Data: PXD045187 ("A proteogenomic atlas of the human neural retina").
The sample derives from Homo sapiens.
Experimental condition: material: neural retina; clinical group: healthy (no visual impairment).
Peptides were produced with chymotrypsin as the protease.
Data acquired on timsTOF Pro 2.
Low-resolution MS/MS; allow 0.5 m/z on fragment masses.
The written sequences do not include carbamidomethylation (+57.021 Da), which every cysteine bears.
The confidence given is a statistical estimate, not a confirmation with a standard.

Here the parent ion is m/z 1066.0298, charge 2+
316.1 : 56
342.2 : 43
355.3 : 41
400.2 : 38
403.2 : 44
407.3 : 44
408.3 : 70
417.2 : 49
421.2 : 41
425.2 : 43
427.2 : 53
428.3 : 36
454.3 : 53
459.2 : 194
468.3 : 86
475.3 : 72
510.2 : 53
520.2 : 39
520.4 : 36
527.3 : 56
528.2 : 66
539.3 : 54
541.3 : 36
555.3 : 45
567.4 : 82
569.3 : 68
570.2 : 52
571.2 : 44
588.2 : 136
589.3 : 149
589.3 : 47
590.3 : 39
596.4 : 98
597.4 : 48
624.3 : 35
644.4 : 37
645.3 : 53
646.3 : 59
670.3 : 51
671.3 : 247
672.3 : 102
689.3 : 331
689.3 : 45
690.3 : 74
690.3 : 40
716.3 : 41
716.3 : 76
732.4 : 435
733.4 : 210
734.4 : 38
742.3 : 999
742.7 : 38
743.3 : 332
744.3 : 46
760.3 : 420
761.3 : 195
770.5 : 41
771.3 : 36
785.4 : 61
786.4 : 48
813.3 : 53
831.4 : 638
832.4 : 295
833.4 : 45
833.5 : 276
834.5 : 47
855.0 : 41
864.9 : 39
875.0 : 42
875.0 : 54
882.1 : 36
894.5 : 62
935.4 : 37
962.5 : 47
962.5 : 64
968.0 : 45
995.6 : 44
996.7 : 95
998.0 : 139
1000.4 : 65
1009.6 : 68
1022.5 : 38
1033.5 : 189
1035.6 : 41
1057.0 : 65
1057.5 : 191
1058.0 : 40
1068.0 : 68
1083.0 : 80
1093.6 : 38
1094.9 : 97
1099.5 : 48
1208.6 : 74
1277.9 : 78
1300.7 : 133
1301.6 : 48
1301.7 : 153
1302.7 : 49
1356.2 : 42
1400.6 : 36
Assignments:
407.3 y3
520.4 y4
732.4 y6
833.5 y7
962.5 y8
1033.5 y9
1300.7 y12
459.2 b3
588.2 b4
689.3 b5
760.3 b6
831.4 b7
671.3 b5-H2O
742.3 b6-H2O
813.3 b7-H2O
672.3 b5-H2O isotope
733.4 y6 isotope
761.3 b6 isotope
832.4 b7 isotope
834.5 y7 isotope
1301.6 y12 isotope
Top candidate: (+42.01)-TEWETAAPAVAETPDIKLF (prob. 0.99)
PTMs: acetylation on the N-terminus | Monoisotopic mass: 2130.0521 Da | Precursor error: -3.3 ppm | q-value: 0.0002 | From protein: Small ribosomal subunit protein uS7 (RPS5, P46782) | Organism: Homo sapiens | Measured neutral mass: 2130.045 Da | Order not fixed by the main ion series: T1-W3, P8-V10, P14-D15, K17-F19